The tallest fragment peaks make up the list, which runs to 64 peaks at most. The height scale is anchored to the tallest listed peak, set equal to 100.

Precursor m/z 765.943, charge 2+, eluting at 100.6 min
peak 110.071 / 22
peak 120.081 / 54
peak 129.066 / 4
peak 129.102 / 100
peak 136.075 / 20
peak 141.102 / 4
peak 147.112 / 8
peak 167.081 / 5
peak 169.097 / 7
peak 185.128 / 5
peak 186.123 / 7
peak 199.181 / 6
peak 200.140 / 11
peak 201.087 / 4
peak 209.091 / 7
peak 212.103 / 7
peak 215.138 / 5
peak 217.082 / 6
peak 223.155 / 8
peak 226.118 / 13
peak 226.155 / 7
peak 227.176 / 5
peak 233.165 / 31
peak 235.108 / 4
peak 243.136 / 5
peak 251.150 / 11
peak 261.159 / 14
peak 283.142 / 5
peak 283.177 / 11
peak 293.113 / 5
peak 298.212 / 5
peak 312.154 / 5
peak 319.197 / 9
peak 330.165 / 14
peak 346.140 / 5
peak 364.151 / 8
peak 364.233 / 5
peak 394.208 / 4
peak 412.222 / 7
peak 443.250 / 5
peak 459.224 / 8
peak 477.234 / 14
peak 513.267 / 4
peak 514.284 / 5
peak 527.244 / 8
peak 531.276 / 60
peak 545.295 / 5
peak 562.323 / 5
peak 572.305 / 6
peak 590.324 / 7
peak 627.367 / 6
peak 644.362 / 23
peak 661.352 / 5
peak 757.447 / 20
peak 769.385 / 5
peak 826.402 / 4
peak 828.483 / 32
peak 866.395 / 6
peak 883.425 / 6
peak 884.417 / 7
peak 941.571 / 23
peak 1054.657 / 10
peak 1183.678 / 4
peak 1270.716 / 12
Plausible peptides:
1. IFSELLALLPDTAK [99%]
Mods: none; Chemical formula: C72H119N15O21; Calculated monoisotopic mass: 1529.8705 Da; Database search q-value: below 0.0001; From protein: E3 ubiquitin-protein ligase ZNF598 (Znf598, Q80YR4); Protein positions: 814-827; Measured neutral mass: 1529.871 Da; Order not shown by the fragments: I1-F2, P10-D11, T12-A13
Identified fragments: 129.102 -> y1-H2O, 531.276 -> y5, 120.081 -> imm. F, 828.483 -> y8, 233.165 -> a2, 941.571 -> y9, 644.362 -> y6, 757.447 -> y7, 477.234 -> b4, 261.159 -> b2, 330.165 -> internal SEL, 1270.716 -> y12, 200.140 -> y2-H2O, 1054.657 -> y10, 319.197 -> y3, 459.224 -> b4-H2O, 147.112 -> y1, 364.151 -> internal FSE, 590.324 -> b5, 572.305 -> b5-H2O, 217.082 -> internal SE, 199.181 -> internal LL-CO, 562.323 -> a5, 185.128 -> internal LA, 227.176 -> internal LL, 443.250 -> internal SELL, 312.154 -> internal SEL-H2O, 298.212 -> internal LLA, 215.138 -> internal EL-CO, 346.140 -> internal FSE-H2O, 243.136 -> internal EL, 513.267 -> y5-H2O, 235.108 -> internal FS, 1183.678 -> y11

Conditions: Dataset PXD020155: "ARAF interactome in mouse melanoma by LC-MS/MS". The sample comes from Mus musculus. The study asks which proteins bind ARAF in NRAS-mutated mouse melanoma cells. Endogenous ARAF was immunoprecipitated from ARAF-only cells (BRAF and CRAF double knockout, 5 replicates) and from control cells with shRNA knockdown of ARAF (4 replicates). The immune complexes were compared by label-free quantitative LC-MS/MS. Experimental condition: strain: NRAS-mutated mouse melanoma cells; material: cultured melanoma cells; medium: HAM F-12 with 10% fetal bovine serum; extract: anti-ARAF immunoprecipitation, on-bead tryptic digest. Proteins were subjected to digestion with trypsin. The peptide ions were fragmented by HCD; the mass spectrometer was Q Exactive HF-X.